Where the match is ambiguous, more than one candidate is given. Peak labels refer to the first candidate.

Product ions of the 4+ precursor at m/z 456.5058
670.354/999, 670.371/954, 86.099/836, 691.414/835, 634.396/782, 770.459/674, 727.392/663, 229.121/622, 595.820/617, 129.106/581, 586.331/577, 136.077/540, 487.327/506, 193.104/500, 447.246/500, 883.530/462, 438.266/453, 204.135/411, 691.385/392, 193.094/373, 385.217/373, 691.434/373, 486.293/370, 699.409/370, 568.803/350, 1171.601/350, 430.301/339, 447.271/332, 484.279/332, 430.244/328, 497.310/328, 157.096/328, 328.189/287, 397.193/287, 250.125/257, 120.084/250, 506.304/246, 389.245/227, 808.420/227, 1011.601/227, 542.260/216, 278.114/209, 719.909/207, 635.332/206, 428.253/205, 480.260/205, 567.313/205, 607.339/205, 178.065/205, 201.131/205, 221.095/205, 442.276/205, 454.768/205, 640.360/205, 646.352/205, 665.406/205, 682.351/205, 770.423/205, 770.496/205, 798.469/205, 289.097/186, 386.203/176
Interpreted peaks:
  204.14 y2
  586.33 y5
  699.41 y6
  770.46 y7
  883.53 y8
  442.28 y8++
  1011.60 y9
  506.30 y9++
  670.35 y12++
  447.25 y12+++
  719.91 y13++
  480.26 y13+++
  157.10 b2
  484.28 b5
  328.19 int. VLD
Suggested sequence: GVLDVPAC[+57.0215]QIAIRPEGK
Certainty: 0.90
PTMs: carbamidomethylation on C8; Monoisotopic mass: 1821.9771 Da; Matched intensity: 26%; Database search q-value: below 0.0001; Protein: 1-phosphatidylinositol 4,5-bisphosphate phosphodiesterase gamma-1 (PLCG1, P19174); Species: Homo sapiens; Measured neutral mass: 1821.994 Da; Residues whose order the peaks leave open: G1-V2, L3-D4, P6-C8, R13-E15, G16-K17

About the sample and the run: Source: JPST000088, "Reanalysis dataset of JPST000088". The sample derives from Homo sapiens. The enzyme used for digestion was trypsin. MS instrument: TripleTOF 5600.